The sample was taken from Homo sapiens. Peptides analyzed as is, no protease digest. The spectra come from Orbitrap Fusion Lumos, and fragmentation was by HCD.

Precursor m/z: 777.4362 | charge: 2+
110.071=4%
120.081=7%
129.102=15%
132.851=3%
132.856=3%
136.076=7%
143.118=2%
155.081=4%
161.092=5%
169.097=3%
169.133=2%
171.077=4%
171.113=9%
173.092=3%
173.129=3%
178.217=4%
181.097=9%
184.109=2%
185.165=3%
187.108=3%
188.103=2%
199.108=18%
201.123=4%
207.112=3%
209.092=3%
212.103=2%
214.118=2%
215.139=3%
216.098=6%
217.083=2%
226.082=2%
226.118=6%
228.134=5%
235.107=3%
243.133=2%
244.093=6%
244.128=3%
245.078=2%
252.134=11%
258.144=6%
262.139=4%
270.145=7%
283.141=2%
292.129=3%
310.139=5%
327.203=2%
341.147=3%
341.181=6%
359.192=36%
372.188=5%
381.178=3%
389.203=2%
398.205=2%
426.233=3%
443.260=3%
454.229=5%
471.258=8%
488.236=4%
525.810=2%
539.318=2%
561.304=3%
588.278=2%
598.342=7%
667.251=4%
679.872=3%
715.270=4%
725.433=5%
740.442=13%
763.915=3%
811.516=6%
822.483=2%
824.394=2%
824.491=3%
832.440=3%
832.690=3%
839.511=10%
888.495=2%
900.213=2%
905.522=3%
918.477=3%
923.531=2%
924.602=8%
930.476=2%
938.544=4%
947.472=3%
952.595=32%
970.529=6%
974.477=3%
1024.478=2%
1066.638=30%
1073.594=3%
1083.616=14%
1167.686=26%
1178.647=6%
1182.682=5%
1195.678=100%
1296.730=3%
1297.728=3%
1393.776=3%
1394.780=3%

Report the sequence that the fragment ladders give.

The precursor is at m/z 777.4362, its charge is 2+, and its neutral mass is 1552.858 Da.

y series | from C-terminus | start H2O + H+ (19.018):
y2 161.092: +142.074 = tentatively A + A
y3 262.139: +101.047 = T
y4 359.192: +97.053 = P
y5 488.236: +129.044 = E
y(n) 970.529: +482.293 = an unresolved gap
y(n) 1083.616: +113.087 = L/I
y(n) 1182.682: +99.066 = V
y(n) 1296.730: +114.048 = N
What remains between the final y ion and the whole peptide (MH+)? 257.14 = a gap that fits A + W, or E + K, or R + T (order open)

In the b series, reading runs from the N-terminus and begins at a proton (1.007):
b(n) 258.144: +257.137 = a gap that fits E + K, or R + T (order open)
b(n) 372.188: +114.044 = N
b(n) 471.258: +99.070 = V
b(n) 740.442: +269.184 = a gap that fits L/I + R (order open)
b(n) 839.511: +99.069 = V
b(n) 952.595: +113.084 = L/I
b(n) 1066.638: +114.043 = N
b(n) 1195.678: +129.040 = E
b(n) 1393.776: +198.098 = a gap that fits P + T (order open)
From the last b ion to the whole peptide (MH+ - H2O): 142.08 = tentatively A + A

Given the precursor mass, the b ion at 740.442 and the y ion at 970.529 break bonds that are 156.10 apart: R

Result: [257.137]NVLRVLNEPT[142.074], incomplete where a mass is shown. L = Leu or Ile.

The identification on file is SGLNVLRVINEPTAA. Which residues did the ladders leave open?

- SGL: calculated 257.138, observed 257.137
- AA: calculated 142.074, observed 142.074
Peptide mass: 1552.857 Da (calculated).

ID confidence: almost certain, 99%
Ion assignments: y2 161.092, y3 262.139, y4 359.192, y5 488.236, y9 970.529, y10 1083.616, y11 1182.682, y12 1296.730, b3 258.144, b4 372.188, b5 471.258, b7 740.442, b8 839.511, b9 952.595, b10 1066.638, b11 1195.678, b11++ 598.342, b13 1393.776, y3-H2O 244.128, y4-H2O 341.181, b5-NH3 454.229, b8-NH3 822.483, b11-NH3 1178.647, a5 443.260, a8 811.516, a9 924.602, a11 1167.686, GL-CO internal 143.118, TA-H2O internal 155.081, GL internal 171.113, TA internal 173.092, PT-H2O internal 181.097, PT internal 199.108, NV internal 214.118, NE-CO internal 216.098, NE-H2O internal 226.082, LN internal 228.134, NE internal 244.093, PTA-H2O internal 252.134, PTA internal 270.145, LNV internal 327.203, NEP internal 341.147, y12 isotope 1297.728, b13 isotope 1394.780